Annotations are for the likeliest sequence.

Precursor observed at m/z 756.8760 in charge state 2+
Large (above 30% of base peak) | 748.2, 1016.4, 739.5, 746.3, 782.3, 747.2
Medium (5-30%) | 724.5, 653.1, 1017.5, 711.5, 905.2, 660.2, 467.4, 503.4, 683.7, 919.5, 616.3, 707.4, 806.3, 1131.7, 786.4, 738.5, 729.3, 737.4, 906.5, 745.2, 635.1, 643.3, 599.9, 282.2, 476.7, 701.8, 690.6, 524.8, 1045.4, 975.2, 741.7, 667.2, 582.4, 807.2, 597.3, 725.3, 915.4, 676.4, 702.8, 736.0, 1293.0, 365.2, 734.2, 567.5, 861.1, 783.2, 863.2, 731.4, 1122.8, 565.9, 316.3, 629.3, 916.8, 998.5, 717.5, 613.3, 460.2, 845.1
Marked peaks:
567.5,y5
782.3,y7
919.5,y8
460.2,y8^2+
1016.4,y9
565.9,y10^2+
616.3,y11^2+
282.2,b3
731.4,b7
1045.4,b10
365.2,b4-H2O
748.2,p-H2O^2+
783.2,y7 13C
1017.5,y9 13C
Candidates:
1. [Gln->pyro-Glu]-QAVTNPHNTVYGTK (99%)
Modifications: cyclisation to pyroglutamate on the N-terminus
Elemental formula: C66H101N19O22
Theoretical neutral mass: 1511.7369 Da
Error: +0.4 ppm
Backbone bonds with an ion: 7 of 13
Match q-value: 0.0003
Source protein: Uncharacterized protein (KP509_08G030000, A0A8T2UF86)
Measured neutral mass: 1511.737 Da

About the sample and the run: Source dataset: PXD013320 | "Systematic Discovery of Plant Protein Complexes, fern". The sample derives from Ceratopteris richardii. Recorded for this sample: run type: fraction series; material: frond extract; extract: native extract, size exclusion chromatography. Digest: trypsin. Analysis was carried out on Orbitrap Fusion. Fragment masses are of low resolution, good to about 0.5 m/z.